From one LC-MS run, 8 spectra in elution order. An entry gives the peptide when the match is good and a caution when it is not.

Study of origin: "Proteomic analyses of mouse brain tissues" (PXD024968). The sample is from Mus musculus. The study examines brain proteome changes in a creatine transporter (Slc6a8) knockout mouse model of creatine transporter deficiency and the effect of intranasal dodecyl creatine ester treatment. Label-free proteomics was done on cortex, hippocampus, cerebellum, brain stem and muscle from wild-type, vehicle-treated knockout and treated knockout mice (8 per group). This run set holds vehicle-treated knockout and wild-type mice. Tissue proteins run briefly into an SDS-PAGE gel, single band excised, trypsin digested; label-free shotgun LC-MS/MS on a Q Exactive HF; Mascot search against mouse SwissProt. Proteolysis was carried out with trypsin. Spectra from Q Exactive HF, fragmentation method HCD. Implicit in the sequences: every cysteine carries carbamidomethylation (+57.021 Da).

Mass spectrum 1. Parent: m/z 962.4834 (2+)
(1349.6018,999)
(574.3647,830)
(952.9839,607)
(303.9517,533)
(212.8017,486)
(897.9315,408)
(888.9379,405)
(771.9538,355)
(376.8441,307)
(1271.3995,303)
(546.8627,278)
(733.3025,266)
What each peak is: nothing assigned
Best match: unassigned

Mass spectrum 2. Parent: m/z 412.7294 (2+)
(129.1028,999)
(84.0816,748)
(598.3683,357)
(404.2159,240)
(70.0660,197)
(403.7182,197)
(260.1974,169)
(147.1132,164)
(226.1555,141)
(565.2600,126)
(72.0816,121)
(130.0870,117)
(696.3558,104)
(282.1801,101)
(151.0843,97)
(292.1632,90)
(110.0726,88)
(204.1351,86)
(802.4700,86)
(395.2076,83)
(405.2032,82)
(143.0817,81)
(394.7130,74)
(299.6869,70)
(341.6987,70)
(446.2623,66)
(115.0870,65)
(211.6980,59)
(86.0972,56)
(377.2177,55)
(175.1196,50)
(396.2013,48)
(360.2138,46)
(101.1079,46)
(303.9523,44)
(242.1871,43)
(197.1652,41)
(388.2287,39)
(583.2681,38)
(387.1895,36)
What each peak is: 147.1132 -> y(1), 260.1974 -> y(2), 583.2681 -> y(5), 696.3558 -> y(6), 242.1871 -> b(2), 565.2600 -> b(5), 129.1028 -> y(1)-H2O, 130.0870 -> y(1)-NH3, 101.1079 -> a(1), 404.2159 -> parent-NH3++, 84.0816 -> K-NH3 immonium, 86.0972 -> L/I immonium
Best match: KLEGDLK with a sodium ion in place of a proton (+21.982 Da) (unlocalised)
Conf.: toss-up
Lower-ranked matches: KLEGDIK and a sodium ion in place of a proton (+21.982 Da), position not fixed by the fragments [toss-up]
Mass alone cannot separate the I and L versions.

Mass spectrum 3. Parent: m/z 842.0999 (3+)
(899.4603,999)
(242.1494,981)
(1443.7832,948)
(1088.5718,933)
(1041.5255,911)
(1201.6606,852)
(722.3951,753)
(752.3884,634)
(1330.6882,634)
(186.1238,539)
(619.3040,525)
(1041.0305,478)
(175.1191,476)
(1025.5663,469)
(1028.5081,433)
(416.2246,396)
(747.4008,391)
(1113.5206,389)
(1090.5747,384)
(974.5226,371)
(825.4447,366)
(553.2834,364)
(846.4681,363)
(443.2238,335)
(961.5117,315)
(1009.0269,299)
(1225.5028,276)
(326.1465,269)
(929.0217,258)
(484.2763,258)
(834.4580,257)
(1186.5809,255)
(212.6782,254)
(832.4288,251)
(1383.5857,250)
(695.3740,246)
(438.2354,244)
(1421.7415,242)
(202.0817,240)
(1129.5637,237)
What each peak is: 1421.7415 -> y(12), 1041.0305 -> y(18)++, 1090.5747 -> y(19)++, 443.2238 -> b(5), 974.5226 -> y(8)-H2O, 1009.0269 -> y(18)-CH4SO++, 326.1465 -> b(4)-H2O, 1041.5255 -> y(18)++ isotope
Best match: AGTNVCLDATVFGKPM[+15.9949]PTVSWKK with an M+1 precursor
Conf.: toss-up

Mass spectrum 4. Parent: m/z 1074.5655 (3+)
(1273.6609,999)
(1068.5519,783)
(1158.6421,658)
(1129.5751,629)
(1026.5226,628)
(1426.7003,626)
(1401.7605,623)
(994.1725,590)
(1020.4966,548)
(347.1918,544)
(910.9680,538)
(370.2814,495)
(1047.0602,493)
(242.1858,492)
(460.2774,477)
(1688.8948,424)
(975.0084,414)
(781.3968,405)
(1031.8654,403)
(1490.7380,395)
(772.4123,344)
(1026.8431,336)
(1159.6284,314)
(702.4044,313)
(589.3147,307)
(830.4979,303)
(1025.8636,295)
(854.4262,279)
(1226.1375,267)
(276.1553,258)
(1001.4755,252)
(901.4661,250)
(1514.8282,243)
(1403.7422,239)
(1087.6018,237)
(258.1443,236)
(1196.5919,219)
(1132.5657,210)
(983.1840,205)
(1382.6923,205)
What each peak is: nothing assigned
Best match: unidentified

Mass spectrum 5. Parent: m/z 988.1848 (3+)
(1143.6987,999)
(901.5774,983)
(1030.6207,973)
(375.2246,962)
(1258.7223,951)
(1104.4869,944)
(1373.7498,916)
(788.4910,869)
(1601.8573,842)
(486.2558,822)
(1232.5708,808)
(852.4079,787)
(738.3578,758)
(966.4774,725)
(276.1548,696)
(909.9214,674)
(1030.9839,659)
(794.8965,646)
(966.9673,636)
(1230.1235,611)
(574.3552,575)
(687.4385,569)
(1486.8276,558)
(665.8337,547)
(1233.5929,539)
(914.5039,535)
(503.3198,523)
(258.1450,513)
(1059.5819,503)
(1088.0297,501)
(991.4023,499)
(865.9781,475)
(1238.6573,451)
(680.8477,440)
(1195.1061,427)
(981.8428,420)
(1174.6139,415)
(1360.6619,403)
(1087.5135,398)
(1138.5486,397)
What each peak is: nothing assigned
Best match: none found

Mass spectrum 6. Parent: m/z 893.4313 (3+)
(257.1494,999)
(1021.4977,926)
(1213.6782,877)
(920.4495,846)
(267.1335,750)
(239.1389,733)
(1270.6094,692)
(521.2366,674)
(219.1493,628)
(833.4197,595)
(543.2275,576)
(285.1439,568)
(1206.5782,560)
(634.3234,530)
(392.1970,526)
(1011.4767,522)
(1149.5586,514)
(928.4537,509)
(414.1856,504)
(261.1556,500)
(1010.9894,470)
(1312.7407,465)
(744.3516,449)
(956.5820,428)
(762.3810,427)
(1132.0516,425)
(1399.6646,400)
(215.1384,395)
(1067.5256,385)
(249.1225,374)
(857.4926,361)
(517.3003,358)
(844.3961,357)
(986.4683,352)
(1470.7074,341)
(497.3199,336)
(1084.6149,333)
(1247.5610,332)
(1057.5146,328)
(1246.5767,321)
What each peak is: 261.1556 -> y(2), 392.1970 -> y(3), 521.2366 -> y(4), 634.3234 -> y(5), 762.3810 -> y(6), 833.4197 -> y(7), 920.4495 -> y(8), 1021.4977 -> y(9), 1149.5586 -> y(11), 257.1494 -> b(2), 844.3961 -> b(7), 239.1389 -> b(2)-H2O
Best match: E[+14.0157]LEEISERLEEASGATSAQIEMNK
Conf.: long shot

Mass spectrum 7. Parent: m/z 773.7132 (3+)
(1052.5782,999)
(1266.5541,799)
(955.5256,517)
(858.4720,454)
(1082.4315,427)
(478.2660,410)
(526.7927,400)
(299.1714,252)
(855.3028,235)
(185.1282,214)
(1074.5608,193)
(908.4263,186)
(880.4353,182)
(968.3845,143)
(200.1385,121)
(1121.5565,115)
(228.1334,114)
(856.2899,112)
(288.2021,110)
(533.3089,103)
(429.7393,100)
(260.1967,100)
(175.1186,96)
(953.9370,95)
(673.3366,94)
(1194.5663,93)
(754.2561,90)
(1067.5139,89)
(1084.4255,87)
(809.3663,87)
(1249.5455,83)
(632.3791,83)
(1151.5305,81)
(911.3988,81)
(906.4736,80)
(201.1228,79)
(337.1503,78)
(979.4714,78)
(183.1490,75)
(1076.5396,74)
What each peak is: nothing assigned
Best match: unknown

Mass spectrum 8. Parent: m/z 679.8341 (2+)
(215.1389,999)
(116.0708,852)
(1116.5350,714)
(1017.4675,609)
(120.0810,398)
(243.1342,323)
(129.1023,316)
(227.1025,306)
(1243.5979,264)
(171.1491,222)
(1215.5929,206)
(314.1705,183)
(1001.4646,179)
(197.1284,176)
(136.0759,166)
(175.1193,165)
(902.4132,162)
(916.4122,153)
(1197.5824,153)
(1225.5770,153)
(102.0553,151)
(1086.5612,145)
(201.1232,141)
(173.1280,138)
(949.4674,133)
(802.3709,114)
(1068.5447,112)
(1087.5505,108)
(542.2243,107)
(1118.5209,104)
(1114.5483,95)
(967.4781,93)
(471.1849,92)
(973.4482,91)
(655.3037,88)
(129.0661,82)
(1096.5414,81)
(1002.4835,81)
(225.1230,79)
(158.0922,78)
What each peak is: nothing assigned
Best match: no peptide assigned